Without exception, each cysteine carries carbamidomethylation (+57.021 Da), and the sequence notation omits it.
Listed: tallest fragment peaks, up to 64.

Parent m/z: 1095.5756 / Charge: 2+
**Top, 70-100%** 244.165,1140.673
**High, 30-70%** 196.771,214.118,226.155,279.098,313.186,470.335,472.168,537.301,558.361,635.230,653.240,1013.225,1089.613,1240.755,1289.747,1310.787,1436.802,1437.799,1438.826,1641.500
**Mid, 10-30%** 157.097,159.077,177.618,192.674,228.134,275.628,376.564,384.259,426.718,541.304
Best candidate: SADTDYVQAVSNWLAVLLPK
Confidence: 0.90
Modified residues: none; Elemental formula: C100H156N24O31; Explained intensity: 41%; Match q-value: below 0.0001; Taxon: Dicentrarchus labrax; Residues the ladder does not order: S1-A2, D3-Y6, A9-V10, S11-V16, P19-K20
Peaks accounted for:
244.165 → y2
470.335 → y4
1140.673 → y10
1310.787 → y12
1438.826 → y13
159.077 → b2
653.240 → b6
226.155 → y2-H2O
472.168 → b5-H2O
635.230 → b6-H2O

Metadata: organism=Dicentrarchus labrax. Experimental condition: material: liver; time: 85 days of feeding. Proteins were cut into peptides with trypsin. Instrument = Q Exactive.